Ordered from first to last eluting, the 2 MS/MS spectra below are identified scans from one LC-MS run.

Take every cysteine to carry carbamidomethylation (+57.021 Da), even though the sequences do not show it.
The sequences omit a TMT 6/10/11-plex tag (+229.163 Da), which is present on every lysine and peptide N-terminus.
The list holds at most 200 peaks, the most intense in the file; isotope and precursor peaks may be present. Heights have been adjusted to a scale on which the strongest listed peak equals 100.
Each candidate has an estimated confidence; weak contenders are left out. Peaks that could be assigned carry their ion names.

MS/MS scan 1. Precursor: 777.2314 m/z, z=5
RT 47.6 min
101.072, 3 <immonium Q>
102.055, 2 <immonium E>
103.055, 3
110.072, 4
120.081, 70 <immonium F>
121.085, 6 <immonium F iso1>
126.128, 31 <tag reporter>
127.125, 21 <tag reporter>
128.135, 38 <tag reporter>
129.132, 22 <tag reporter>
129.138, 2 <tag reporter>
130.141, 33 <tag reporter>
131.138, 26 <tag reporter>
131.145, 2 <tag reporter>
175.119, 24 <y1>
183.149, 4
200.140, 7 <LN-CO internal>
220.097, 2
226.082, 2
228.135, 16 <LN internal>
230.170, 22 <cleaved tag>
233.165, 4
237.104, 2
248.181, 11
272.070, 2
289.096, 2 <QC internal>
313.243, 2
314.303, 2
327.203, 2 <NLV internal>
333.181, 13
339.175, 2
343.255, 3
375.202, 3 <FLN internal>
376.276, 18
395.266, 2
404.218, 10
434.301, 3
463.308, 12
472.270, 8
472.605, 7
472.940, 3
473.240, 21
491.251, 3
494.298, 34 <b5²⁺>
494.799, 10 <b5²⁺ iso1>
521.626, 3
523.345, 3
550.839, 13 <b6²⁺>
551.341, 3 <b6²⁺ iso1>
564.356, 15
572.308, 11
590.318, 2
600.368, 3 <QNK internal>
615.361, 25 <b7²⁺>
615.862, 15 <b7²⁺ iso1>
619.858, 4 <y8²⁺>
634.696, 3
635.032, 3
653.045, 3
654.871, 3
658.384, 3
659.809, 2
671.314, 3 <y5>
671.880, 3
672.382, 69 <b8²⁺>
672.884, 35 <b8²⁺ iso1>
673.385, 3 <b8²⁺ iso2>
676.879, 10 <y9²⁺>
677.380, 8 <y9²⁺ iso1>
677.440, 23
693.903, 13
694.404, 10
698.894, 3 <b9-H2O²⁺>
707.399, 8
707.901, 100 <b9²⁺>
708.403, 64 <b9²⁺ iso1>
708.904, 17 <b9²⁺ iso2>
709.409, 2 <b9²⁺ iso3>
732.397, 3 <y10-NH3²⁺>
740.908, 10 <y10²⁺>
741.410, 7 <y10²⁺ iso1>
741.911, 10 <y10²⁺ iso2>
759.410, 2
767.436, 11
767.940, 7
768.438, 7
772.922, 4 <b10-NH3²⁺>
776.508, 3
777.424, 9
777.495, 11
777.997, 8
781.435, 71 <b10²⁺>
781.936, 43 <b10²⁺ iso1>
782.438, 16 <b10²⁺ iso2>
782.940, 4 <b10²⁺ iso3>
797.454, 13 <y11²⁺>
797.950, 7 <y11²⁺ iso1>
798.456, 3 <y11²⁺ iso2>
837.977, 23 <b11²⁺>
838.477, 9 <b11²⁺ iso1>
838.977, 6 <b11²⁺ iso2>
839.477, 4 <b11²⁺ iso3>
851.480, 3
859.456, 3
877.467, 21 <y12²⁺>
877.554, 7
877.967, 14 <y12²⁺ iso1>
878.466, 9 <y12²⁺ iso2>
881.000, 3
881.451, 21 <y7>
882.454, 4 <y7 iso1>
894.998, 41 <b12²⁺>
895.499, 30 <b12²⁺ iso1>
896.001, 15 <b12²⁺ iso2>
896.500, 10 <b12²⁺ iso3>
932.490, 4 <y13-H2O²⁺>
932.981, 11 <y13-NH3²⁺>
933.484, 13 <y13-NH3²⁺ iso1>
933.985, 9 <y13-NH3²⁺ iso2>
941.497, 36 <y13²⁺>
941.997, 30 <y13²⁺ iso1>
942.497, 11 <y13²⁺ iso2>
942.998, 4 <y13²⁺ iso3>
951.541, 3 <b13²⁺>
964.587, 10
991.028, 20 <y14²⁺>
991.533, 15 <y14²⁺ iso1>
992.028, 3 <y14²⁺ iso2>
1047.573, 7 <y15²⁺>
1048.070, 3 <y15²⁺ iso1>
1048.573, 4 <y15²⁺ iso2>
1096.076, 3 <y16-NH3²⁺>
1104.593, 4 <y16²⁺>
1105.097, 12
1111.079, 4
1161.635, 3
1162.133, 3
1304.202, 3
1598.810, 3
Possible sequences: {"EVKGDLENAFLNLVQCIQNKPLYFADR": "confident"}
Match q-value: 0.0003

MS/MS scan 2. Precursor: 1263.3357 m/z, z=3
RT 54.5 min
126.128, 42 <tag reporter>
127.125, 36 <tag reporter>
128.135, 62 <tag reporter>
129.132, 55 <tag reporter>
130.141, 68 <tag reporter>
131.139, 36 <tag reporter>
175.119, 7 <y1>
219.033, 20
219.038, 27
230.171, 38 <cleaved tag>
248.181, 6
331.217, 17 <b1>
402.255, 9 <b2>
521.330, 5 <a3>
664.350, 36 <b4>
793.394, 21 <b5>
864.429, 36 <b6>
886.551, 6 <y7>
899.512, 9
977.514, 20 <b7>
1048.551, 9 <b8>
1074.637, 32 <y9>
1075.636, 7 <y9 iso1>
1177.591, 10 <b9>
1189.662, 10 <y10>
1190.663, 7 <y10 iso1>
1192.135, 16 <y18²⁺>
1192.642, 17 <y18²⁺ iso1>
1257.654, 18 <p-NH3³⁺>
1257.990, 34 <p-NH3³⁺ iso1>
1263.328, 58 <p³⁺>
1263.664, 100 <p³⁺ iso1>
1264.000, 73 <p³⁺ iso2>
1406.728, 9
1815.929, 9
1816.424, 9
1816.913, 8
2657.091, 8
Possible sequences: {"TAFDEAIAELDTLNEESYKDSTLIMQLLR": "probable"}
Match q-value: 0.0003

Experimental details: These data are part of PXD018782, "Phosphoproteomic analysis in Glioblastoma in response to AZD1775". Sampled organism(s): Homo sapiens. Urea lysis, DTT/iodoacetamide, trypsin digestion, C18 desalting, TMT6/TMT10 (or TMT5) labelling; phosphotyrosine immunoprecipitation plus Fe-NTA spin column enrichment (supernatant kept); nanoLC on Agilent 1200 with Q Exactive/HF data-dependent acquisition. For digestion, trypsin was used. Fragmented using HCD.